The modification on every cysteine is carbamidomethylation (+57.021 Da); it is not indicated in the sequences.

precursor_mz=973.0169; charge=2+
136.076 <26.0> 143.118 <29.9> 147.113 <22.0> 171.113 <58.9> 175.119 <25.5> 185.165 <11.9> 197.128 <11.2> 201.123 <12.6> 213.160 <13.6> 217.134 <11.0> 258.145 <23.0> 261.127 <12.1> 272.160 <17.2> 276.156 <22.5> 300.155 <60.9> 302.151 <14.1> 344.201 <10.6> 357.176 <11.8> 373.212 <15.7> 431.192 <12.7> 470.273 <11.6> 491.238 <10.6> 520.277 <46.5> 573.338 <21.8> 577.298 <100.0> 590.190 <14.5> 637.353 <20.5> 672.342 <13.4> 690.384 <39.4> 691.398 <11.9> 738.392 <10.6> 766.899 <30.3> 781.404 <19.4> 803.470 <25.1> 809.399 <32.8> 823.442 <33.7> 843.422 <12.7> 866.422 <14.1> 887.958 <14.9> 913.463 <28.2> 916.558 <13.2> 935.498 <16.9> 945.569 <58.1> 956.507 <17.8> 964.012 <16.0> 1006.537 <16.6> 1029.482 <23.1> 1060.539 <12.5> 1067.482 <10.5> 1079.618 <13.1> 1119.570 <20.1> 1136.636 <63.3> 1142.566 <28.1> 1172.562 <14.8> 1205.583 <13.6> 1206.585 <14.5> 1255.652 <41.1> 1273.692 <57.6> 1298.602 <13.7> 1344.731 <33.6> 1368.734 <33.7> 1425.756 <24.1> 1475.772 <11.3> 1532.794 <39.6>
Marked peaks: 577.30 y5, 1136.64 y10, 300.16 b3, 171.11 b2, 1273.69 y11, 520.28 y4, 1255.65 b12, 1532.79 y14, 690.38 y6, 823.44 y15++, 1368.73 b13, 1344.73 y12, 809.40 b8, 766.90 y14++, 143.12 a2, 1142.57 b11, 136.08 imm Y, 803.47 y7, 1425.76 b14, 1029.48 b10, 258.15 y2-H2O, 276.16 y2, 147.11 y1, 637.35 y11++, 781.40 a8, 272.16 a3, 935.50 y17-H2O++, 964.01 parent-H2O++, 887.96 y16++, 866.42 b9, 302.15 int GPF, 672.34 b7, 916.56 y8, 1079.62 y9, 431.19 int GPFE, 1475.77 y13, 738.39 y13++
Putative peptide: GLEIGMAHGYLLLGPFEK (high, 99%)
Monoisotopic mass: 1944.0179 Da; Precursor error: +0.7 ppm; Bond coverage: 15 of 17; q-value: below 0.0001; Protein match: Photosystem I reaction center subunit XI (psaL, D1J7C4); Organism: Ectocarpus siliculosus; Precursor neutral mass: 1944.019 Da; Residues whose order the peaks leave open: G1-L2, P15-F16

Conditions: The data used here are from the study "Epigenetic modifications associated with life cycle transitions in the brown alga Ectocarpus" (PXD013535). The analysed material came from Ectocarpus siliculosus. Digest: trypsin. Which instrument and fragmentation? Q Exactive HF-X and HCD.